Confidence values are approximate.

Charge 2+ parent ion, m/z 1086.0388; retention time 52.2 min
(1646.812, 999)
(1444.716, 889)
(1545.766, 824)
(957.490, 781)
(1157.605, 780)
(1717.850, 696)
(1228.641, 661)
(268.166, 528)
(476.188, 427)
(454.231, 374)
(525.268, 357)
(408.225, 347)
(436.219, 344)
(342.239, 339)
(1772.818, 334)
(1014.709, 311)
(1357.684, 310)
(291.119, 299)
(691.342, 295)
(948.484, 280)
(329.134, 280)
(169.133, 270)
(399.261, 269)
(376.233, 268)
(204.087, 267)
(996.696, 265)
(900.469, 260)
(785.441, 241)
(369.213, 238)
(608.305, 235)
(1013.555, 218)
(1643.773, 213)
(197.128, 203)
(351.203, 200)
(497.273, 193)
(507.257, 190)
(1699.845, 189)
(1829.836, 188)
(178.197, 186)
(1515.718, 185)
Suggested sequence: EGAPVATTSEAGSLDKEEGPLL [0.99]
Elemental formula: C92H151N23O37; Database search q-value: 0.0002
Assignments: y3 at 342.239, y4 at 399.261, y7 at 785.441, y8 at 900.469, y9 at 1013.555, y11 at 1157.605, y12 at 1228.641, y13 at 1357.684, y14 at 1444.716, y15 at 1545.766, y16 at 1646.812, y17 at 1717.850, y19²⁺ at 957.490, b5 at 454.231, b6 at 525.268, b17 at 1643.773, b18 at 1772.818, b19 at 1829.836, y17-H2O at 1699.845, y19-H2O²⁺ at 948.484, b5-H2O at 436.219, b6-H2O at 507.257, b7-H2O at 608.305, a6 at 497.273, PV-CO internal at 169.133, PV internal at 197.128, APV internal at 268.166, PVAT internal at 369.213

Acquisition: Source species: Physcomitrium patens. Endogenous peptide extraction as described previously; LC-MS/MS on a Q Exactive HF. The peptides under study were measured in the absence of a protease digestion step. Mass spectrometer: Q Exactive HF. Fragmentation method: HCD.